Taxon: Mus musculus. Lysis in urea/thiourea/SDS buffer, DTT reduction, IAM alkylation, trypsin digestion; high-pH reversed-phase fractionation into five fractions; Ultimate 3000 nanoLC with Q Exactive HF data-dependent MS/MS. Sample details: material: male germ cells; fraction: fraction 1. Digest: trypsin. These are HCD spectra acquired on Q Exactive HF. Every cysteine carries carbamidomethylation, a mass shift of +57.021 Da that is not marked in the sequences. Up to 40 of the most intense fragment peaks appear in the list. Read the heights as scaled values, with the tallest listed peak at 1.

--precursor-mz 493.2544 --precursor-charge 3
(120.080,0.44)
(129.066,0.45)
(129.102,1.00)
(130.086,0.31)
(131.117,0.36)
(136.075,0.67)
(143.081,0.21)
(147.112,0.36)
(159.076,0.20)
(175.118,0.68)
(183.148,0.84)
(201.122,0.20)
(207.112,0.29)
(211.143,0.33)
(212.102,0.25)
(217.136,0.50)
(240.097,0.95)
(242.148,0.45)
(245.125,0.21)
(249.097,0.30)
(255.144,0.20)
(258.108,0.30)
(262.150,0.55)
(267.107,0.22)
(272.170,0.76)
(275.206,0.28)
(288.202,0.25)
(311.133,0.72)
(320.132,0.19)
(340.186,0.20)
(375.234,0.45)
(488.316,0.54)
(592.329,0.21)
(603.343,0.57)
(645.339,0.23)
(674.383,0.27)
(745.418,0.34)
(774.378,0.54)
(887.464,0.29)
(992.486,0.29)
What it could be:
#1 LQMLGDDLTTDKK: 0.90
Modified residues: none | Precursor mass error: -5.4 ppm | Share of listed intensity explained: 18% | Backbone bonds with an ion: 5 of 12 | Source protein: Cell cycle checkpoint protein RAD17 (Rad17, Q6NXW6) | Residues: 208-220 | Taxon: Mus musculus | Order not shown by the fragments: L1-Q2, M3-L4, G5-L8, T9-D11
Fragment ions: 129.102 [y1-H2O], 242.148 [b2], 147.112 [y1], 130.086 [y1-NH3], 992.486 [y9], 275.206 [y2], 592.329 [y5]